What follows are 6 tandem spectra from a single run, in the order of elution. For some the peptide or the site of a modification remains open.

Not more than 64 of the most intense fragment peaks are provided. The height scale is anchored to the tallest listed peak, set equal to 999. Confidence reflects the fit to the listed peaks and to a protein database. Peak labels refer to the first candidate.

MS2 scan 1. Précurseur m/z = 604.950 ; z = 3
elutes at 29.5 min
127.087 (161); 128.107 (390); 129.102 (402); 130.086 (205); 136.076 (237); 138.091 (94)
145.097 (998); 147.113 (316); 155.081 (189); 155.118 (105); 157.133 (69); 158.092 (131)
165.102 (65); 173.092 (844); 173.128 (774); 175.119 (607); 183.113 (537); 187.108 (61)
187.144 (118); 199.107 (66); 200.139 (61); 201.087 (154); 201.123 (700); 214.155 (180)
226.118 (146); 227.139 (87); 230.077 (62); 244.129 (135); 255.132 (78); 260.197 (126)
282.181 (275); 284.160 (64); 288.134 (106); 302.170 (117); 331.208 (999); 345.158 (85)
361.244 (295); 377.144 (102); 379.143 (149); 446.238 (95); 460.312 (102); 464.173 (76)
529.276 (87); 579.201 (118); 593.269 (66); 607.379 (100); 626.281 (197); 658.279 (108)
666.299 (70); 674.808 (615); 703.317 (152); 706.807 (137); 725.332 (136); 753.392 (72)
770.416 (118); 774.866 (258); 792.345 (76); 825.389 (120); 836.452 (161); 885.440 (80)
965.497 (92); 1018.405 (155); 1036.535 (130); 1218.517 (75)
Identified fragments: 175.119 (y1), 331.208 (y3), 446.238 (y4), 593.269 (y5), 658.279 (y12(2+)), 706.807 (y13(2+)), 201.123 (b2), 158.092 (y1-NH3), 529.276 (y5-CH4SO), 288.134 (y5-H2O(2+)), 770.416 (y7-CH4SO), 885.440 (y8-CH4SO), 626.281 (y12-CH4SO(2+)), 674.808 (y13-CH4SO(2+)), 183.113 (b2-H2O), 282.181 (b3-H2O), 173.128 (a2), 226.118 (int PGA), 284.160 (int TVT-H2O), 302.170 (int TVT), 464.173 (int PGATD[Cation:Na]), 579.201 (int PGATD[Cation:Na]D)
Top hit: VTVTPGATDDQIM[Oxidation]DGVR and a sodium ion in place of a proton (+21.982 Da), position not fixed by the fragments
P(correct): 40%
Other possibilities: other (prob. 60%)

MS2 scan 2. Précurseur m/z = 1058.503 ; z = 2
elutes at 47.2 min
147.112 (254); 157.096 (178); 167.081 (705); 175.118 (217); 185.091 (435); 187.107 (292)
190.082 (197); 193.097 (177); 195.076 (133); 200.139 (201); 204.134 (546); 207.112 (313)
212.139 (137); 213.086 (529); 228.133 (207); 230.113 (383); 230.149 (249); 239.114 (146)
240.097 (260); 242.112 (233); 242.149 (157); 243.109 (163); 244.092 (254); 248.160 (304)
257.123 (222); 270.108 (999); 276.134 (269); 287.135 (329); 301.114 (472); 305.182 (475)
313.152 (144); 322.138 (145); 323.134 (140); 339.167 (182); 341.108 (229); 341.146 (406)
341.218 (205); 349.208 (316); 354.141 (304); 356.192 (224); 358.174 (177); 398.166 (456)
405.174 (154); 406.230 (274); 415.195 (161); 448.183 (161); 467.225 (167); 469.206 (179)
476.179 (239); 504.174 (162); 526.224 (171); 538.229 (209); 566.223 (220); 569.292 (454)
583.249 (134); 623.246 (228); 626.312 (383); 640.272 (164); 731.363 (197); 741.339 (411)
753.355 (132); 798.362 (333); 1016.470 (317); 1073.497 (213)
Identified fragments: 147.112 (y1), 248.160 (y2), 349.208 (y3), 569.292 (y5), 741.339 (y7), 1016.470 (y9), 230.149 (y2-H2O)
Top hit: [Carbamidomethyl]-FSPDQQNLIFQGDGYTTK
P(correct): 20%
Other possibilities: FSPDQQNLIFQGDGYTTK[Carbamidomethyl] (prob. 15%); other (prob. 65%)

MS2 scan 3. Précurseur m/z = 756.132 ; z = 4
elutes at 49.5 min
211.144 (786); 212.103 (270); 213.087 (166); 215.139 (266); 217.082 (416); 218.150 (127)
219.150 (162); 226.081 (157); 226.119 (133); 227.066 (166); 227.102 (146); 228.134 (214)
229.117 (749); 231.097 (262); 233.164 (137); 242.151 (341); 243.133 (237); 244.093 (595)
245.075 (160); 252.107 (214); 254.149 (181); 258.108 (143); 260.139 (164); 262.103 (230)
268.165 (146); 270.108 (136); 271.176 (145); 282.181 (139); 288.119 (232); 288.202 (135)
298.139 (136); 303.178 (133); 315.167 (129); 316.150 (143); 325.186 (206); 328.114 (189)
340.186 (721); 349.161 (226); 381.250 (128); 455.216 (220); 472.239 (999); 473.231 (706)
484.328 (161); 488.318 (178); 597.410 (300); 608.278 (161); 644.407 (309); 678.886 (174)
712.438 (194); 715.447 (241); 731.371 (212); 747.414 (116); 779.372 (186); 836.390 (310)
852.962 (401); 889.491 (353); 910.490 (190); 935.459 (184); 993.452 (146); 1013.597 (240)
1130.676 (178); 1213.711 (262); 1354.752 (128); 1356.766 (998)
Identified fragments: 288.202 (y2), 488.318 (y4), 644.407 (y6), 715.447 (y7), 889.491 (y8), 1130.676 (y10), 1356.766 (y12), 678.886 (y12(2+)), 747.414 (y13(2+)), 852.962 (y15(2+)), 229.117 (b2), 316.150 (b3), 271.176 (y2-NH3), 298.139 (b3-H2O), 228.134 (int AGV), 242.151 (int AGL), 258.108 (int EAG), 270.108 (int SEA-H2O), 288.119 (int SEA), 315.167 (int AGVS), 340.186 (int PEL), 349.161 (int PNH)
Top hit: VESEAGLTETWNPNHPELKC[Propionamide]AGVSLIR
P(correct): 40%
Other possibilities: other (prob. 60%)

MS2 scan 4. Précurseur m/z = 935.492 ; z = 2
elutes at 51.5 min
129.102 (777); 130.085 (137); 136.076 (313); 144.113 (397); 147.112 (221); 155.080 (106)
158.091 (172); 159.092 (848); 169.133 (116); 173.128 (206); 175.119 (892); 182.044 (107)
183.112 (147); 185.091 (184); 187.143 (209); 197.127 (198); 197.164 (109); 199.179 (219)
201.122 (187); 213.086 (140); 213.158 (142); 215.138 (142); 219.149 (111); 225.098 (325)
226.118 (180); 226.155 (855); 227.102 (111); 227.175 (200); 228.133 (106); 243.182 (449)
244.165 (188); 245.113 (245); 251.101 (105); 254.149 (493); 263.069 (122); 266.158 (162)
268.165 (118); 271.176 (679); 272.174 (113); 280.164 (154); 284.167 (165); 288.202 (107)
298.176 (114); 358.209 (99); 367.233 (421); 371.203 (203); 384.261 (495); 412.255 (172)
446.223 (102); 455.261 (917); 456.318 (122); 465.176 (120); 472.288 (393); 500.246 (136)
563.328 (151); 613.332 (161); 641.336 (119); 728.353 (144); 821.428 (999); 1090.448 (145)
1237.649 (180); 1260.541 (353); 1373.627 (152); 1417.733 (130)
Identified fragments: 147.112 (y1), 284.167 (y2), 371.203 (y3), 500.246 (y4), 613.332 (y5), 728.353 (y6), 1090.448 (y9), 1260.541 (y11), 1373.627 (y12), 271.176 (b2), 384.261 (b3), 129.102 (y1-H2O), 130.085 (y1-NH3), 266.158 (y2-H2O), 254.149 (b2-NH3), 367.233 (b3-NH3), 144.113 (a1), 243.182 (a2)
Top hit: K[Carbamyl]VLLLGLSC[Carbamidomethyl]DDLESHK
P(correct): 90%
Modifications: carbamylation on K1 and carbamidomethylation on C9; Cleavages seen: 11 of 15; Stretches of unproven order: K1-V2, G6-L7, S8-D10

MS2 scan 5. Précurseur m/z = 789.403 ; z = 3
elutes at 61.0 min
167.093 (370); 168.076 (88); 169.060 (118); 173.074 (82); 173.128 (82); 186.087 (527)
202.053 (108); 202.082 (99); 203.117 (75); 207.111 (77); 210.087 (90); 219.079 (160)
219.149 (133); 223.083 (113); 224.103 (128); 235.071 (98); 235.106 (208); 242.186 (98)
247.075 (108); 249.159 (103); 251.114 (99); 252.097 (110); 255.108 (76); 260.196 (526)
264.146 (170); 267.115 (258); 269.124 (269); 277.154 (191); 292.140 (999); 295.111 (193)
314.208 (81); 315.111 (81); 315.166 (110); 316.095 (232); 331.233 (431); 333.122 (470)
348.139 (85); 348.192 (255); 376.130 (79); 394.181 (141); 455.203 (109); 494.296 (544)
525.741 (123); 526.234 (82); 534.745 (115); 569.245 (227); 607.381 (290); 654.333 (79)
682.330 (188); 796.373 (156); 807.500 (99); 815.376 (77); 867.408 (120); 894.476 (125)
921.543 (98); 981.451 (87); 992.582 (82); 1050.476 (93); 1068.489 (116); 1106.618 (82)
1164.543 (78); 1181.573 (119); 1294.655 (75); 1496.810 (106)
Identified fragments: 260.196 (y2), 331.233 (y3), 494.296 (y4), 607.381 (y5), 807.500 (y7), 921.543 (y8), 992.582 (y9), 1106.618 (y10), 1496.810 (y13), 894.476 (y15(2+)), 186.087 (b2), 333.122 (b3), 242.186 (y2-H2O), 314.208 (y3-NH3), 168.076 (b2-H2O), 169.060 (b2-NH3), 269.124 (b3-CH4SO), 315.111 (b3-H2O), 316.095 (b3-NH3), 315.166 (int NSI), 348.192 (int IYA), 394.181 (int M[Oxidation]FV), 455.203 (int PH[Carbamidomethyl]Y), 569.245 (int PH[Carbamidomethyl]YN), 682.330 (int PH[Carbamidomethyl]YNL), 796.373 (int PH[Carbamidomethyl]YNLN)
Top hit: NAM[Oxidation]FVPH[Carbamidomethyl]YNLNANSIIYALK
P(correct): 35%
Other possibilities: NAM[Oxidation]FVPH[Carbamidomethyl]YNLNANSILYALK (prob. 35%); other (prob. 30%)

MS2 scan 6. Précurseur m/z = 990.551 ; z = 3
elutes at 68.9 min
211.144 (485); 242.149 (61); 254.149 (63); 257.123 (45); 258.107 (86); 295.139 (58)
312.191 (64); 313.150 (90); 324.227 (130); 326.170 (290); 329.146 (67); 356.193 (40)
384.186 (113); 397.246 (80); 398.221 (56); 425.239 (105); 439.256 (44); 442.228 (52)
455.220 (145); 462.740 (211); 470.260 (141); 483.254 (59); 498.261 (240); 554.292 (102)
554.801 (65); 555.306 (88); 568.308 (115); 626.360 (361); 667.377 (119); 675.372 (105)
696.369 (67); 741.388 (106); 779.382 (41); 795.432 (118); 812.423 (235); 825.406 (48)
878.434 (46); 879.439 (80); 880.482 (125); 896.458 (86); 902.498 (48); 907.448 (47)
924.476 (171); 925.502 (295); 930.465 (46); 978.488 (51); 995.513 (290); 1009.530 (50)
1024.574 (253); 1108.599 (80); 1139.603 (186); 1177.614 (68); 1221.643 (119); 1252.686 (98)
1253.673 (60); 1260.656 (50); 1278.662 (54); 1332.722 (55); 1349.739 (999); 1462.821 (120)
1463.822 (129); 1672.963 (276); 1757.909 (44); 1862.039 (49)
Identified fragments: 470.260 (y4), 626.360 (y5), 741.388 (y6), 812.423 (y7), 925.502 (y8), 1024.574 (y9), 1139.603 (y10), 1252.686 (y11), 1349.739 (y12), 675.372 (y12(2+)), 1462.821 (y13), 1672.963 (y15), 483.254 (b5), 554.292 (b6), 667.377 (b7), 795.432 (b8), 924.476 (b9), 995.513 (b10), 1108.599 (b11), 1332.722 (y12-NH3), 907.448 (b9-NH3), 978.488 (b10-NH3), 1177.614 (b12-H2O), 1278.662 (b13-H2O), 211.144 (int PI), 242.149 (int LQ), 257.123 (int NAA), 258.107 (int QE), 295.139 (int PTN-H2O), 312.191 (int TPI), 313.150 (int PTN), 324.227 (int PIL), 326.170 (int PLD), 329.146 (int QEA), 384.186 (int PTNA), 425.239 (int PLDV), 439.256 (int LPLD), 442.228 (int ALQE), 568.308 (int PTNAAL), 1463.822 (y13+i)
Top hit: VPTNAALQEALSTPILPLDVLADRPPEK as its M+1 isotope
P(correct): 85%
Other possibilities: PVTNAALQEALSTPILPLDVLADRPPEK as its M+1 isotope (prob. 10%)
Modifications: none; Cleavages seen: 18 of 27; Stretches of unproven order: V1-A5, S12-T13, P14-I15, P25-K28

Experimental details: The proteins underwent trypsin digestion. Method used for fragmentation: HCD.